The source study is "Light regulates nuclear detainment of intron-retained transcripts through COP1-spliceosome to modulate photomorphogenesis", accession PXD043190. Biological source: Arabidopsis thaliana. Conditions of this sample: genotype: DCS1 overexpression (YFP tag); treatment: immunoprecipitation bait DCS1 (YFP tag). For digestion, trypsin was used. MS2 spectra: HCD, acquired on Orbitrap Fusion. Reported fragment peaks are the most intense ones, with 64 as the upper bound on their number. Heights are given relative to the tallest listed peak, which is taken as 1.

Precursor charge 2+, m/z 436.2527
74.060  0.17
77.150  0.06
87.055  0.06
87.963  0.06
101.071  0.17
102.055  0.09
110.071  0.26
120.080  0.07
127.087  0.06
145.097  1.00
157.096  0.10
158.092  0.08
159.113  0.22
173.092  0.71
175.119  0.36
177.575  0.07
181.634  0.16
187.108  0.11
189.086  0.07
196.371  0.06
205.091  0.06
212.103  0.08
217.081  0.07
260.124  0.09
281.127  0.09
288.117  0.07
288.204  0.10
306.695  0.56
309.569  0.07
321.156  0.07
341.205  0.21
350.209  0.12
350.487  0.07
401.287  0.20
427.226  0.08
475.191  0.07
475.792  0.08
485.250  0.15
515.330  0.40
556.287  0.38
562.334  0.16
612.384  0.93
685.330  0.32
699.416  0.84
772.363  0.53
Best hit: TASPNLLR
Estimated confidence: very high, 99%
Mods: none; Calculated mass: 870.4923 Da; Precursor mass error: -1.7 ppm; Intensity explained: 61%; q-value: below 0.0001; Precursor neutral mass: 870.491 Da
Ions assigned: {"a1": 74.060, "imm N": 87.055, "a2": 145.097, "y1-NH3": 158.092, "b2": 173.092, "y1": 175.119, "internal PN": 212.103, "b3": 260.124, "y2": 288.204, "y5++": 306.695, "y6-H2O++": 341.205, "y6++": 350.209, "y3": 401.287, "y4": 515.330, "y5": 612.384, "y6": 699.416}